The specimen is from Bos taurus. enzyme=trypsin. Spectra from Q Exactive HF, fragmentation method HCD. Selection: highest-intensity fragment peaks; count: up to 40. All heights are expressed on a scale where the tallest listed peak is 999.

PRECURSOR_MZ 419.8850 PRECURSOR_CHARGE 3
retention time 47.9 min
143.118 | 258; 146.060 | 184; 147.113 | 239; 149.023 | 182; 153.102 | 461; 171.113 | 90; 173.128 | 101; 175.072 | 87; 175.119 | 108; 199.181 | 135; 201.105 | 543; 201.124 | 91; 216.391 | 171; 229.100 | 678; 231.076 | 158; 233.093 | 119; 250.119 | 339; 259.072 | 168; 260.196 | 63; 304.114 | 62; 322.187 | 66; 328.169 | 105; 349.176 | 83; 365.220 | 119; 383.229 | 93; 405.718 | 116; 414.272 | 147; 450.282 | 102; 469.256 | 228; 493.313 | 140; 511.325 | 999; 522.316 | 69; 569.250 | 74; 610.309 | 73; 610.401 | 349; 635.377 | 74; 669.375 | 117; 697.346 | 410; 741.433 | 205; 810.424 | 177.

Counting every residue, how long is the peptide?
10 residues.

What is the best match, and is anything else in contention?
NYGLLSC(+57.02)FRK (confident, 99%)

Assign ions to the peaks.
y1 (147.113), a2 (250.119), y5(2+) (349.176), y6(2+) (405.718), y3 (450.282), y4 (610.309), y5 (697.346), y6 (810.424)

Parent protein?
Somatotropin (GH1, P01246), residues 184 to 193 (not unique: other genes encoding it, 6).